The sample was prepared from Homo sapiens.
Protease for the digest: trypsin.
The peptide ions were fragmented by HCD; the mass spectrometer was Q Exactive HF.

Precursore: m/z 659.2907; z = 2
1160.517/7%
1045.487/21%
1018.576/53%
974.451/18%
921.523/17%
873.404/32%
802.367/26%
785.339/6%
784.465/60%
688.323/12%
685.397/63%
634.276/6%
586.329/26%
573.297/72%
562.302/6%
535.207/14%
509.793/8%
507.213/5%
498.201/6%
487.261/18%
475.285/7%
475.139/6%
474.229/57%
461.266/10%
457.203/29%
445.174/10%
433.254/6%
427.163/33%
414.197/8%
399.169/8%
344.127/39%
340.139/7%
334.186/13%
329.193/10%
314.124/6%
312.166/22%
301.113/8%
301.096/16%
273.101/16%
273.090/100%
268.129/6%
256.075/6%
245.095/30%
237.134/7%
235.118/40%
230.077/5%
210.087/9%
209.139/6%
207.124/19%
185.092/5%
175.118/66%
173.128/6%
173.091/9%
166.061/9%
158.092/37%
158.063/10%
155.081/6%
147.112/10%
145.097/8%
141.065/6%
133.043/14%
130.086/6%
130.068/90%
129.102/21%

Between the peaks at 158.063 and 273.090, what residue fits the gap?
Here the gap is 115.027, a match for aspartate (D) with its residue mass of 115.027.

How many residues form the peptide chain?
Its length is 12 residues.

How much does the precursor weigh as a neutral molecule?
1316.567 Da, found by subtracting 1.00728 from the m/z and multiplying the difference by 2.

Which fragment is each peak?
{"a1": 130.068, "internal-AT-CO": 145.097, "internal-AT-H2O": 155.081, "b1": 158.063, "y1-NH3": 158.092, "internal-AT": 173.091, "y1": 175.118, "internal-PS": 185.092, "internal-ND": 230.077, "a2": 245.095, "b2": 273.090, "internal-AND": 301.113, "b3": 344.127, "b4-H2O": 427.163, "b4": 445.174, "y4-NH3": 457.203, "y4": 474.229, "b5-H2O": 498.201, "y5": 573.297, "y6": 688.323, "y7-NH3": 785.339, "y7": 802.367, "y8": 873.404, "y9": 974.451, "y10": 1045.487, "y11": 1160.517}

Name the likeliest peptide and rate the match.
1) [Delta:H(2)C(2)]-MDATANDVPSDR, 90%

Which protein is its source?
Protein disulfide-isomerase A4 (PDIA4, P13667), residues 583 to 594.